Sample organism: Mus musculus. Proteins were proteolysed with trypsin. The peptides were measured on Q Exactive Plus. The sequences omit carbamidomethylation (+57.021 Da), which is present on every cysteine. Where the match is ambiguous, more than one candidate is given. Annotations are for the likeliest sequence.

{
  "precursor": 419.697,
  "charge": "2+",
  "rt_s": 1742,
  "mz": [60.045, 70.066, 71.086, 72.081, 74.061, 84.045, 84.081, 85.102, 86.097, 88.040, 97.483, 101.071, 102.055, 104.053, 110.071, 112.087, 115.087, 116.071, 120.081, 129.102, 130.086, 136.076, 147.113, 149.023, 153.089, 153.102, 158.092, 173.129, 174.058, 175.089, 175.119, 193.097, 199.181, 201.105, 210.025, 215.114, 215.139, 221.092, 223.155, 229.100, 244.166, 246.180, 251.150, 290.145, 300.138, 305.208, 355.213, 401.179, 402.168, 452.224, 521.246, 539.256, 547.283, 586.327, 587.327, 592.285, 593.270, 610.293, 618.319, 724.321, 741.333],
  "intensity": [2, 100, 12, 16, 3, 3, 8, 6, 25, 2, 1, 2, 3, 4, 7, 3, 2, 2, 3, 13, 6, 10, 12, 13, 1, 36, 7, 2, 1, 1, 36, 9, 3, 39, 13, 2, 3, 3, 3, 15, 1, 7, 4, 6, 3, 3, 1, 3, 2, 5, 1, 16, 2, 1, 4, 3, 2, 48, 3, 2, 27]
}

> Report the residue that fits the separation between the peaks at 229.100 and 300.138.
The distance between the peaks is 71.038, which fits the residue mass of alanine (A), 71.037.

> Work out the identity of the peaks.
60.05 [S immonium]; 70.07 [P immonium]; 104.05 [M immonium]; 112.09 [R-17 immonium]; 136.08 [Y immonium]; 158.09 [y1-17]; 175.12 [y1]; 193.10 [internal GY-28]; 201.11 [a2]; 215.11 [y2-17]; 221.09 [internal GY]; 229.10 [b2]; 300.14 [b3]; 452.22 [y4]; 521.25 [y5-18]; 539.26 [y5]; 592.29 [y6-18]; 593.27 [y6-17]; 610.29 [y6]; 741.33 [y7]

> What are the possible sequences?
PMASGYGR
Estimated probability: 0.99